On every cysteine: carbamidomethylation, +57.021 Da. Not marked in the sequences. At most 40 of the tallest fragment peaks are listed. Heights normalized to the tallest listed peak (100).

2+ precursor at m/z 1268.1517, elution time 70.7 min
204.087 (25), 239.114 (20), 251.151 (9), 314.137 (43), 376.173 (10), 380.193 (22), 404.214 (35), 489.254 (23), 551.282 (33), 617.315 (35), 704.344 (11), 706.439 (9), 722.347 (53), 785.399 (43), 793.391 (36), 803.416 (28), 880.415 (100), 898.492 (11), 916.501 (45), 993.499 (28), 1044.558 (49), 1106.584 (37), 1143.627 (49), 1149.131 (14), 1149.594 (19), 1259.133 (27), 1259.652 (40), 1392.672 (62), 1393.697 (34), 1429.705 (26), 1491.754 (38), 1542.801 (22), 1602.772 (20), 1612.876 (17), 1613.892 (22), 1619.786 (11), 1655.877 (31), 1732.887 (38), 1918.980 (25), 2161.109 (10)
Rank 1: HTHLQSVLQVGNDLISAGNFGAEK (99%)
Modified residues: none
Calculated mass: 2534.2877 Da
Error: +0.4 ppm
Bonds covered: 16 of 23
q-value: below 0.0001
Protein's organism: Dreissena polymorpha
Labelled peaks: [(404.214, "y_4"), (551.282, "y_5"), (722.347, "y_7"), (793.391, "y_8"), (880.415, "y_9"), (993.499, "y_10"), (1106.584, "y_11"), (1392.672, "y_14"), (1491.754, "y_15"), (1732.887, "y_17"), (1918.980, "y_19"), (239.114, "b_2"), (376.173, "b_3"), (489.254, "b_4"), (617.315, "b_5"), (704.344, "b_6"), (803.416, "b_7"), (916.501, "b_8"), (1044.558, "b_9"), (1143.627, "b_10"), (1542.801, "b_14"), (1655.877, "b_15"), (1602.772, "y_16-NH3"), (785.399, "b_7-H2O"), (898.492, "b_8-H2O"), (251.151, "int HL")]

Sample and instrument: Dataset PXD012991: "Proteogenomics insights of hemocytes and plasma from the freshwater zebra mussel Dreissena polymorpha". Source species: Dreissena polymorpha. Proteins run briefly into SDS-PAGE, excised as a single band, trypsin digested; peptides analysed by LC-MS/MS on a Q Exactive HF. The digest was prepared with trypsin.